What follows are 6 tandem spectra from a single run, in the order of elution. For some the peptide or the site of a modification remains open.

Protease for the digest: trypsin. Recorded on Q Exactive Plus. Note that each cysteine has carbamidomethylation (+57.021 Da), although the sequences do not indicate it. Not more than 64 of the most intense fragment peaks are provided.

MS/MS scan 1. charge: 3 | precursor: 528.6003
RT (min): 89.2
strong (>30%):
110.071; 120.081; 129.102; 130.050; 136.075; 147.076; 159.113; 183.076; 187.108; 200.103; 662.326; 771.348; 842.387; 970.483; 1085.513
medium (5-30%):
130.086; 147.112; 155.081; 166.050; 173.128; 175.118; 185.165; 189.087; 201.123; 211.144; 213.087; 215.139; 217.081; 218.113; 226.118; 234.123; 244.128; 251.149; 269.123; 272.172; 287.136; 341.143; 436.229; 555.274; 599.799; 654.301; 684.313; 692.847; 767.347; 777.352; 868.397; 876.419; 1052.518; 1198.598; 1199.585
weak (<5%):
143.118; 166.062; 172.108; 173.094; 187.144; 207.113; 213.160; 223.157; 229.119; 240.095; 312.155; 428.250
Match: no reliable match

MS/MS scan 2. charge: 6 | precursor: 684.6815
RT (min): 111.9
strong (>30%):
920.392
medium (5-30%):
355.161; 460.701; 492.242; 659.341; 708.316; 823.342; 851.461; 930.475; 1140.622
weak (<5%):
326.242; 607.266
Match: TVAIHTLDPEKLGQGGVQKVDVPAADLSDQVPDTDSETR isolated at M+1, 50%
Fragment matches: y8 at 920.392, internal-PAAD at 355.161, b8 at 851.461, y6 at 708.316, y4 at 492.242, y7 at 823.342, y8++ at 460.701, y5 at 607.266

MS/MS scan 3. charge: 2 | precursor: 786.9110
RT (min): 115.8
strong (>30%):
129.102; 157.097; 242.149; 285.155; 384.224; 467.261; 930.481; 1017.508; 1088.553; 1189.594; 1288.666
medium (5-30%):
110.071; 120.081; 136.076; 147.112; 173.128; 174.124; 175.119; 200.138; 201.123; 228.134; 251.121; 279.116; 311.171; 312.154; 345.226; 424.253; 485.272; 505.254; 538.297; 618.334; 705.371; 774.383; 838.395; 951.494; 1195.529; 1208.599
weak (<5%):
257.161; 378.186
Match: (+43.01)-LQVTASPQSLCGLR, 90%
Molecular formula: C65H113N21O22S; Backbone bonds with an ion: 11 of 13
Fragment matches: b2 at 285.155, y8 at 930.481, y9 at 1017.508, y11 at 1189.594, y10 at 1088.553, y12 at 1288.666, b4-H2O at 467.261, b1 at 157.097, b3 at 384.224, a1 at 129.102, y1 at 175.119, y6 at 705.371, internal-VT at 201.123, b5-H2O at 538.297, b4 at 485.272, y4 at 505.254, internal-QV-CO at 200.138, y3 at 345.226, internal-VT-CO at 173.128, internal-QV at 228.134, y5 at 618.334, a2 at 257.161

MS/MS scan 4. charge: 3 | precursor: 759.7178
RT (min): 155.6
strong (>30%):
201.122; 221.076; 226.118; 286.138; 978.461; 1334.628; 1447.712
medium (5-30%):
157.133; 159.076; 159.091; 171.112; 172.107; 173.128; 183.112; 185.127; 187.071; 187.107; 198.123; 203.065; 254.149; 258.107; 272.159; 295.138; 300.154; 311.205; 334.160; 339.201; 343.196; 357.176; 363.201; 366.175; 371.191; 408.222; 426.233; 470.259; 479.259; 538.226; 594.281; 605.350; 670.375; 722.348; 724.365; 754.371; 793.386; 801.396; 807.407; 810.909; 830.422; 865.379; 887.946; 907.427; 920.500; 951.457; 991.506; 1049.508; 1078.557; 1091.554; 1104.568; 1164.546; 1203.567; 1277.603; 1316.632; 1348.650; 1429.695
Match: VADALANAAGHLDDLPGALSALSD, 90%
Molecular formula: C97H157N27O36; Backbone bonds with an ion: 10 of 23
Fragment matches: b15 at 1447.712, internal-PGA at 226.118, y2 at 221.076, b14 at 1334.628, b3 at 286.138, b2 at 171.112, internal-ADA at 258.107, internal-HLD at 366.175, b4 at 357.176, internal-ALS at 272.159, internal-LPGA at 339.201, internal-ALS-H2O at 254.149, internal-ADAL at 371.191, internal-DAL at 300.154, y2-H2O at 203.065, b12 at 1104.568, y9 at 830.422, internal-PGALS at 426.233, b17++ at 801.396, b15++ at 724.365, internal-ALSA at 343.196, b5 at 470.259, b15-H2O at 1429.695, y3 at 334.160

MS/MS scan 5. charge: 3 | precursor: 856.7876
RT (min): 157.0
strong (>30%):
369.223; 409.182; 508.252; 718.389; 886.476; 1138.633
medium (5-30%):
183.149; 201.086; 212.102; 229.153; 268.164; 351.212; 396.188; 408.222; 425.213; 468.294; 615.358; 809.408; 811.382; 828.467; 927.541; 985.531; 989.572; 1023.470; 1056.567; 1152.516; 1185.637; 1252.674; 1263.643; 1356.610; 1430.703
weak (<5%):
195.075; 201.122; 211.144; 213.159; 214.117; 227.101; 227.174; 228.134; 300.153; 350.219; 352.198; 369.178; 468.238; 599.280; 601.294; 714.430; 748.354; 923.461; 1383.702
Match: (+43.01)-DLHVPIPAVAEMNPNVNVFVPPR, 85%
Molecular formula: C116H182N32O32S; Backbone bonds with an ion: 16 of 22
Fragment matches: y3 at 369.223, y10 at 1138.633, b4 at 508.252, b3 at 409.182, b6 at 718.389, b8 at 886.476, y11 at 1252.674, y7 at 828.467, internal-NP at 212.102, b13 at 1430.703, y5 at 615.358, b9 at 985.531, internal-NPNV at 425.213, internal-PAV at 268.164, y3-H2O at 351.212, b11 at 1185.637, internal-AE at 201.086, y4 at 468.294, y8 at 927.541, b10 at 1056.567, b7++ at 408.222, internal-PI-CO at 183.149, y12 at 1383.702, internal-LHV at 350.219, internal-NV at 214.117, y6 at 714.430, internal-PAVAEM at 599.280, internal-PI at 211.144, internal-VAE at 300.153, y3-NH3 at 352.198

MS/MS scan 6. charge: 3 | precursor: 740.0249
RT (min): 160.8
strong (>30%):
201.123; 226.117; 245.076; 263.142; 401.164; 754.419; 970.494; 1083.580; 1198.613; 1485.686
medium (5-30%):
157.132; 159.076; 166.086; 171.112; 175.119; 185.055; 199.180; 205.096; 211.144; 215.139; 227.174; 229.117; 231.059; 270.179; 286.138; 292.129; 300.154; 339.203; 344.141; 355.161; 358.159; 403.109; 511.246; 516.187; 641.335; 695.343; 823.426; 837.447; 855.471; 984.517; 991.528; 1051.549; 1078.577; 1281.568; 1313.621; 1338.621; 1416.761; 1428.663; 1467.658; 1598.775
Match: FGSVLHLTDLDDDGLDEIIM, 99%
Molecular formula: C97H152N22O35S; Backbone bonds with an ion: 13 of 19
Fragment matches: internal-DE at 245.076, y2 at 263.142, b14 at 1485.686, b9 at 970.494, b7 at 754.419, internal-DL-CO at 201.123, b10 at 1083.580, b11 at 1198.613, internal-DDGL at 401.164, internal-LDE at 358.159, b6 at 641.335, b15 at 1598.775, b8 at 855.471, b13 at 1428.663, internal-DL at 229.117, internal-II at 227.174, internal-DDDG at 403.109, b12 at 1313.621, internal-II-CO at 199.180, internal-GL at 171.112, b14-H2O at 1467.658, internal-DD at 231.059, b8-H2O at 837.447, b3 at 292.129, b2 at 205.096, internal-DGL at 286.138, internal-LT at 215.139